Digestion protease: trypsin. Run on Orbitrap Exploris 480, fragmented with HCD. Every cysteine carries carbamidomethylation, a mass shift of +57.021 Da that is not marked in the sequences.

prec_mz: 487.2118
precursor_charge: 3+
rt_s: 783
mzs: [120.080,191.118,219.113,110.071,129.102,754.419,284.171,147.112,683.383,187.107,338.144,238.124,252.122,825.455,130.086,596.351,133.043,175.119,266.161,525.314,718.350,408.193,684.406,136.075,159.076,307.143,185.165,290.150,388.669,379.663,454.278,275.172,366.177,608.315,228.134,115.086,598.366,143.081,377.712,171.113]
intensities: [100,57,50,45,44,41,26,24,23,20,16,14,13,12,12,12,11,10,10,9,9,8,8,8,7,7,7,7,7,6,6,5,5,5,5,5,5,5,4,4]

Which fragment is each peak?
immonium H: 110.07
immonium F: 120.08
y1-18: 129.10
y1-17: 130.09
immonium C(cam): 133.04
y1: 147.11
b4(2+): 252.12
y2: 307.14
b6(2+): 338.14
b3: 366.18
b7-18(2+): 379.66
b7(2+): 388.67
y3: 408.19

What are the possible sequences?
HLDHGDTFETCK
ID confidence: confident